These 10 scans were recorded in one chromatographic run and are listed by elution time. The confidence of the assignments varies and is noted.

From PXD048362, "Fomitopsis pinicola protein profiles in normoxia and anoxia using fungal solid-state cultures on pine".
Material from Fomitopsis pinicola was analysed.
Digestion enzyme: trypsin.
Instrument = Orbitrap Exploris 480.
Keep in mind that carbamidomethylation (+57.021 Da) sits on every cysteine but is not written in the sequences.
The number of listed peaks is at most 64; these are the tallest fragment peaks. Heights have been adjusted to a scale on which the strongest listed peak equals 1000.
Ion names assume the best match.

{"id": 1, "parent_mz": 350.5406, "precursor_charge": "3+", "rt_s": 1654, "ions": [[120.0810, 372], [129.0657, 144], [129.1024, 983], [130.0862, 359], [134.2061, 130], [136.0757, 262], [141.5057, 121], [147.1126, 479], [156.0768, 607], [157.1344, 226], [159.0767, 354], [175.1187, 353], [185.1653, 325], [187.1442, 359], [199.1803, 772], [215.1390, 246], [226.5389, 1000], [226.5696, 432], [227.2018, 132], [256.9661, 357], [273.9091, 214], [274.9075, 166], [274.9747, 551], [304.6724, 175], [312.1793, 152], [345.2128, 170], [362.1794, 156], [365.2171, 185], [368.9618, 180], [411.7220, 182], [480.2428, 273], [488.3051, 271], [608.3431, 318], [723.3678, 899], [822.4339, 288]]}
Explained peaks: 120.0810 (immonium F), 129.1024 (y1-H2O), 130.0862 (y1-NH3), 147.1126 (y1), 199.1803 (a2), 304.6724 (y5²⁺), 365.2171 (y3), 411.7220 (y7²⁺), 480.2428 (y4), 608.3431 (y5), 723.3678 (y6), 822.4339 (y7)
Shortlist:
1. IIVDKDFAK at M+1 (99%)
Chemical formula: C49H81N11O14; Cleavages seen: 6 of 8; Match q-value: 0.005; Protein match: Uncharacterized protein (FOMPIDRAFT_1123433, S8FNU8); Measured neutral mass: 1048.600 Da (M+1 peak)

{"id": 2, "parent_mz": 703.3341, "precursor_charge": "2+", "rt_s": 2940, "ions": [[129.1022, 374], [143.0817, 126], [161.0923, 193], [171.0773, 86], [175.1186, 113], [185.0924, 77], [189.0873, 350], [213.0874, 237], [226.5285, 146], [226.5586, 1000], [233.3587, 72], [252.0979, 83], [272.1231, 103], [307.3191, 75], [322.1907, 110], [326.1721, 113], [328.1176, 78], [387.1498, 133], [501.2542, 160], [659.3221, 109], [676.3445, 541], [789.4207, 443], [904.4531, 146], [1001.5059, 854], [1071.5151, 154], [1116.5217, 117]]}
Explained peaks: 161.0923 (a2), 171.0773 (b2-H2O), 175.1186 (y1), 185.0924 (internal DP-CO), 189.0873 (b2), 213.0874 (internal DP), 272.1231 (b3-H2O), 322.1907 (y2), 326.1721 (internal PDL), 387.1498 (b4-H2O), 501.2542 (y8²⁺), 659.3221 (y5-NH3), 676.3445 (y5), 789.4207 (y6), 904.4531 (y7), 1001.5059 (y8), 1116.5217 (y9)
Shortlist:
1. STTDPDLPQEFR (99%)
Chemical formula: C60H92N16O23; Cleavages seen: 8 of 11; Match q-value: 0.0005; Protein match: Dipeptidyl-peptidase V (FOMPIDRAFT_96641, S8EPY5); Measured neutral mass: 1404.654 Da; Cleavage: one end was not made by the enzyme

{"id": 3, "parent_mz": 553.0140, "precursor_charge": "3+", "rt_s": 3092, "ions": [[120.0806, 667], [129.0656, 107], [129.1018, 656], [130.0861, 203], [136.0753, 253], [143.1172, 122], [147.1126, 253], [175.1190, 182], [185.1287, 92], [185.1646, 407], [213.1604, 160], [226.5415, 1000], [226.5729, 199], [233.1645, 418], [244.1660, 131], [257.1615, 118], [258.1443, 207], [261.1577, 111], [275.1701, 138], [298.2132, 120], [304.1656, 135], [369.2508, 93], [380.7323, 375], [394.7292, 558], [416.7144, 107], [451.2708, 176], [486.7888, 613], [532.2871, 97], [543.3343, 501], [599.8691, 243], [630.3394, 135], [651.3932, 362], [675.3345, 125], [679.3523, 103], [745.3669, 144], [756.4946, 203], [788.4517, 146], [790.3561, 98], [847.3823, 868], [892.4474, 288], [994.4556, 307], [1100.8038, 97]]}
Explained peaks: 129.1018 (y1-H2O), 130.0861 (y1-NH3), 147.1126 (y1), 257.1615 (y2-H2O), 258.1443 (y2-NH3), 275.1701 (y2), 298.2132 (internal LAL), 369.2508 (internal ALLA), 394.7292 (b8²⁺), 451.2708 (b9²⁺), 486.7888 (b10²⁺), 543.3343 (b11²⁺), 599.8691 (b12²⁺), 651.3932 (b7), 756.4946 (y7), 788.4517 (b8)
Shortlist:
1. AR[Methyl]PVVGGHLALLALQK (80%)
2. something unlisted (20%)
Measured neutral mass: 1656.020 Da

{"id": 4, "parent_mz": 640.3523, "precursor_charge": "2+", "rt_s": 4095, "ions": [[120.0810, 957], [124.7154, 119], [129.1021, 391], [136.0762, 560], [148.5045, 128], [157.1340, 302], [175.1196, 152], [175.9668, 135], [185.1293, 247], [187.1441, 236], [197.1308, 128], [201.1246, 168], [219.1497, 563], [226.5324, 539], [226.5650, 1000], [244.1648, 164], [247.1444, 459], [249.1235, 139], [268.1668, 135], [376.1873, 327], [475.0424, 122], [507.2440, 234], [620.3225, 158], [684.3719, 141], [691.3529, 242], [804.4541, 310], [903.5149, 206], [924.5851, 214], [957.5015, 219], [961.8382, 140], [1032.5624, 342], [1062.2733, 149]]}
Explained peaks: 120.0810 (immonium F), 129.1021 (y1-H2O), 157.1340 (internal LA-CO), 185.1293 (internal LA), 201.1246 (internal IS), 219.1497 (a2), 247.1444 (b2), 376.1873 (b3), 507.2440 (y5), 620.3225 (y6), 691.3529 (y7), 804.4541 (y8), 903.5149 (y9), 1032.5624 (y10)
Shortlist:
1. VFEVLAISSADK at M+1 (99%)
Chemical formula: C58H95N13O19; Cleavages seen: 6 of 11; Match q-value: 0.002; Measured neutral mass: 1278.690 Da (M+1 peak)

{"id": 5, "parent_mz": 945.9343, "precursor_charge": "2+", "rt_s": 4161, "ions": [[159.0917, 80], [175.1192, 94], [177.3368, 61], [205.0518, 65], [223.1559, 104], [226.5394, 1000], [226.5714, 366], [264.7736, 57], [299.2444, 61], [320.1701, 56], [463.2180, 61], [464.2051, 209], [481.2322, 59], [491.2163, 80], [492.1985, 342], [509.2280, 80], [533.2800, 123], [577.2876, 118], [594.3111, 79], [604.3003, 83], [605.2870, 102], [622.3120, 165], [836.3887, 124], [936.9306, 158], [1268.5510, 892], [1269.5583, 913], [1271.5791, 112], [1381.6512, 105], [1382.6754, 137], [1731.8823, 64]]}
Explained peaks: 159.0917 (immonium W), 175.1192 (y1), 481.2322 (a4), 491.2163 (b4-H2O), 492.1985 (b4-NH3), 509.2280 (b4), 533.2800 (y4), 594.3111 (a5), 604.3003 (b5-H2O), 605.2870 (b5-NH3), 622.3120 (b5), 836.3887 (y7), 936.9306 (p-NH3²⁺), 1268.5510 (y11), 1269.5583 (y11 M+1), 1381.6512 (y12)
Shortlist:
1. QGWHLPGYDTSDWTAR at M+1 (90%)
Chemical formula: C85H116N24O26; Cleavages seen: 5 of 15; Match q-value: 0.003; Protein match: beta-galactosidase (FOMPIDRAFT_1152995, S8EYH2); Measured neutral mass: 1889.854 Da (M+1 peak)

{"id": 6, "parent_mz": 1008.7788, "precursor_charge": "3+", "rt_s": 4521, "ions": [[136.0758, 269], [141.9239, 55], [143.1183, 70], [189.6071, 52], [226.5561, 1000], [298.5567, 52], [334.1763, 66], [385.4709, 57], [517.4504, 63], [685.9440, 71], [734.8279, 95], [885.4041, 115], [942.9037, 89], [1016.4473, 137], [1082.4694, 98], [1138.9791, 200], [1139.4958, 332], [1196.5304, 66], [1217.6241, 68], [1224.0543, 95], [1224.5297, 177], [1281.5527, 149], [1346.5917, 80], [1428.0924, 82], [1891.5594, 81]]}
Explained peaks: 136.0758 (immonium Y), 143.1183 (a2), 334.1763 (b3), 734.8279 (y13²⁺), 885.4041 (y16²⁺), 942.9037 (y17²⁺), 1016.4473 (y18²⁺), 1138.9791 (y20²⁺), 1224.0543 (y22²⁺), 1281.5527 (y23²⁺)
Shortlist:
1. VAYEN[Deamidated]GINMFDTAEGYSEGESEREIGR (60%)
2. VAYENGIN[Deamidated]MFDTAEGYSEGESEREIGR (25%)
3. something unlisted (15%)
The doubt is over which residue is modified.
Protein match: NADP-dependent oxidoreductase domain-containing protein (FOMPIDRAFT_1021762, S8G2E3); Measured neutral mass: 3023.315 Da

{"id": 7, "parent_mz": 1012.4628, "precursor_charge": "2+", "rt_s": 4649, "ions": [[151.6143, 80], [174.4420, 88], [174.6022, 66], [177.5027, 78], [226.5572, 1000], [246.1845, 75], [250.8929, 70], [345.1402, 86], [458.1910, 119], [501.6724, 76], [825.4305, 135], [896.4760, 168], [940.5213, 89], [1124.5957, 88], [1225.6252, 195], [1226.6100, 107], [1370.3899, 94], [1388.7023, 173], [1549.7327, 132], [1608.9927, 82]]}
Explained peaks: 246.1845 (y2), 458.1910 (b5-H2O), 825.4305 (y7), 896.4760 (y8), 1124.5957 (y10), 1225.6252 (y11), 1388.7023 (y12)
Shortlist:
1. GETTSCYTDLASELSYVK (90%)
Chemical formula: C86H134N20O34S; Cleavages seen: 6 of 17; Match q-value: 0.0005; Protein match: cellulase (FOMPIDRAFT_100175, S8EE09); Measured neutral mass: 2022.911 Da; Cleavage: one end was not made by the enzyme

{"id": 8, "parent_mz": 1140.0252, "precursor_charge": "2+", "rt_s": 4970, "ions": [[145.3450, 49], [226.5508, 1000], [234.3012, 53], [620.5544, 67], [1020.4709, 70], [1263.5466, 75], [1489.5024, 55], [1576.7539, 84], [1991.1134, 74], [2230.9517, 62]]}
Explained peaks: 1020.4709 (y9), 1263.5466 (y11), 1576.7539 (y14)
Shortlist:
1. GQPYAWDVVNEPLNDN[Deamidated]GSFR (45%)
2. GQPYAWDVVNEPLN[Deamidated]DNGSFR (10%)
3. something unlisted (45%)
The doubt is over which residue is modified.
Measured neutral mass: 2278.036 Da

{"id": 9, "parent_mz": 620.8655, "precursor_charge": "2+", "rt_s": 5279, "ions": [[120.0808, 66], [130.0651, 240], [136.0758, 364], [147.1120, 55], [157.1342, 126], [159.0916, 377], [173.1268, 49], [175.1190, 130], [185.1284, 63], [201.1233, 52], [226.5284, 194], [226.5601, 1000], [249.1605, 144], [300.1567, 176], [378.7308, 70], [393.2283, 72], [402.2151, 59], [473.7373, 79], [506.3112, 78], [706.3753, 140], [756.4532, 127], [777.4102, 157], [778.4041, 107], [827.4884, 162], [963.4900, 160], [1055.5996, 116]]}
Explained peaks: 120.0808 (immonium F), 157.1342 (a2), 175.1190 (y1), 185.1284 (b2), 300.1567 (b3), 378.7308 (y6²⁺), 393.2283 (y3), 506.3112 (y4), 756.4532 (y6), 827.4884 (y7), 1055.5996 (y9)
Shortlist:
1. ALDLAHLLAFR at M+1 (70%)
2. ALDLAHLIAFR at M+1 (30%)
Mass alone cannot separate the I and L versions.
Measured neutral mass: 1239.716 Da (M+1 peak)

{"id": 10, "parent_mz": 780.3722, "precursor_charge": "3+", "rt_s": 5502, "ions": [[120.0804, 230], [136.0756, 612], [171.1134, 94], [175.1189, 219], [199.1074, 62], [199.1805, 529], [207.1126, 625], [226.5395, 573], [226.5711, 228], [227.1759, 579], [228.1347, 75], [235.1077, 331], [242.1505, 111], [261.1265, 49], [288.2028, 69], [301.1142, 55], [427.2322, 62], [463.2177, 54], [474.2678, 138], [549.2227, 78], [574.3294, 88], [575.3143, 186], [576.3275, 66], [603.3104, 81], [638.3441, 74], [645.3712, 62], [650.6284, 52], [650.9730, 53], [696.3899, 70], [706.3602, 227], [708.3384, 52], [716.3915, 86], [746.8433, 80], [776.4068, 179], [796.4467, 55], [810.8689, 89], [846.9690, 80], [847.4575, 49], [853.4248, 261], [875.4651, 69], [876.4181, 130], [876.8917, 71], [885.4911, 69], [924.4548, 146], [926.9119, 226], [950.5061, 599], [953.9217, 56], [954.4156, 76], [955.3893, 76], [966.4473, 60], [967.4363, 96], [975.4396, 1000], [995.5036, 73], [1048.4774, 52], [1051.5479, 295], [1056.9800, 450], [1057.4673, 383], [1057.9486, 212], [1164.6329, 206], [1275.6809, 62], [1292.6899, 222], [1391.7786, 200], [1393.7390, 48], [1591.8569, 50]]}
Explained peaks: 120.0804 (immonium F), 136.0756 (immonium Y), 171.1134 (internal GL), 175.1189 (y1), 199.1074 (internal PT), 199.1805 (a2), 227.1759 (b2), 474.2678 (y4), 575.3143 (y5), 650.6284 (y18³⁺), 706.3602 (y6), 746.8433 (y14²⁺), 810.8689 (y15²⁺), 853.4248 (y7), 924.4548 (y8), 926.9119 (y17²⁺), 966.4473 (y18-H2O²⁺), 975.4396 (y18²⁺), 995.5036 (y9), 1056.9800 (y19²⁺)
Shortlist:
1. LLYPTMQSSTAEAAFMTGLER + a sodium ion in place of a proton (+21.982 Da) (site open) (90%)
Protein match: non-reducing end alpha-L-arabinofuranosidase (FOMPIDRAFT_47951, S8DV44); Measured neutral mass: 2338.095 Da